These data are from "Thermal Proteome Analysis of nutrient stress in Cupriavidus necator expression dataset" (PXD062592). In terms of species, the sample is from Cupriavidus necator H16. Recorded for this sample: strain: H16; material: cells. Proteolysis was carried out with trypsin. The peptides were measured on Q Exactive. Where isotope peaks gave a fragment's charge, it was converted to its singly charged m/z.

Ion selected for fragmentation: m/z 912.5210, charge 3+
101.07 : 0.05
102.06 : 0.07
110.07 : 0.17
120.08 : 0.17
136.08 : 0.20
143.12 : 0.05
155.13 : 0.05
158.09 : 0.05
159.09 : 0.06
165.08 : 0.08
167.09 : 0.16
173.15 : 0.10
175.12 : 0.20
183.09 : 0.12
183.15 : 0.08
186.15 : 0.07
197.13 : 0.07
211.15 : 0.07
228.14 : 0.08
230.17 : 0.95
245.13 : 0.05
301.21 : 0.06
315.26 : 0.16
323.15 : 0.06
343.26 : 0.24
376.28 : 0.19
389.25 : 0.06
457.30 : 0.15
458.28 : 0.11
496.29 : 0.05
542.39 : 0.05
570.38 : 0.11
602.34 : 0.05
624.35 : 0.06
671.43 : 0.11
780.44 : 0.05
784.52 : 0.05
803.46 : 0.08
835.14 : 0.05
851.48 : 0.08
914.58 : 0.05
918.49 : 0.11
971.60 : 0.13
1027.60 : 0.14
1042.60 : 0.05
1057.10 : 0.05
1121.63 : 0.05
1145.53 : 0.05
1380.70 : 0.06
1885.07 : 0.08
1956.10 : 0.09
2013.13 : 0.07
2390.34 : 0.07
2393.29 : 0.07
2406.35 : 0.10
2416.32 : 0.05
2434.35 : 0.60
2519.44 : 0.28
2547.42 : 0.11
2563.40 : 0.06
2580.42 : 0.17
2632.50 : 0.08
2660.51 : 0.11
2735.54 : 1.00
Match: [+229.1629]-INITLNELEEEK[+229.1629]AGVQH[+57.0215]LLG (leaning)
Precursor neutral mass: 2734.541 Da
Peak identities:
m/z 2735.54: prec
m/z 230.17: cleaved tag
m/z 2434.35: b17
m/z 2519.44: a18
m/z 343.26: b1
m/z 110.07: H immonium
m/z 315.26: a1
m/z 457.30: b2
m/z 1027.60: b7
m/z 570.38: b3
m/z 2660.51: b19
m/z 671.43: b4
m/z 2547.42: b18
m/z 2406.35: a17
m/z 1956.10: b13
m/z 1885.07: b12
m/z 2632.50: a19
m/z 851.48: y8
m/z 228.14: AGV internal
m/z 2393.29: y19
m/z 2013.13: b14
m/z 102.06: E immonium
m/z 624.35: y5
m/z 101.07: Q immonium
m/z 496.29: y4
m/z 780.44: y7
m/z 784.52: b5
m/z 542.39: a3
m/z 2416.32: b17-18